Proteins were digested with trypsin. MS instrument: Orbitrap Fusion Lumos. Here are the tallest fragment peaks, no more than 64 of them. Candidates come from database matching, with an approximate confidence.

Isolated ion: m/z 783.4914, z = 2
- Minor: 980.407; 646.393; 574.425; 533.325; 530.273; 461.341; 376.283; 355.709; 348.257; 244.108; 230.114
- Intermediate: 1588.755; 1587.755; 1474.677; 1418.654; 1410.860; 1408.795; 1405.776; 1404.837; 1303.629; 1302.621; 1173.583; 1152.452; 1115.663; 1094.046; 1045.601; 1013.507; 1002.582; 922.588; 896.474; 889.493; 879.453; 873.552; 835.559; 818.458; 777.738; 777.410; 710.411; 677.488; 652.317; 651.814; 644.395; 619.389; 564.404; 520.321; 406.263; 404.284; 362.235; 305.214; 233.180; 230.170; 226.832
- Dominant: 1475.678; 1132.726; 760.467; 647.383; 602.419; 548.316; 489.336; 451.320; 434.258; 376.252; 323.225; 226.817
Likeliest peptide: (tmtpro)-EPLSSAILK(tmtpro)
Assignment confidence: 0.99
Modifications: a TMTpro tag on the N-terminus and a TMTpro tag on K9
Molecular formula: C59[13C]14H126N12[15N]4O20
Theoretical neutral mass: 1564.9685 Da
Matched intensity: 23%
Cleavages seen: 7 of 8
Measured neutral mass: 1564.968 Da
Stretches of unproven order: P2-L3
Ions assigned: 305.21 tag ion, 406.26 a(1)+, 434.26 b(1)+, 451.32 y(1)+, 564.40 y(2)+, 644.40 b(3)+, 677.49 y(3)+, 818.46 b(5)+, 835.56 y(5)+, 889.49 b(6)+, 922.59 y(6)+, 1002.58 b(7)+, 1115.66 b(8)+, 1132.73 y(8)+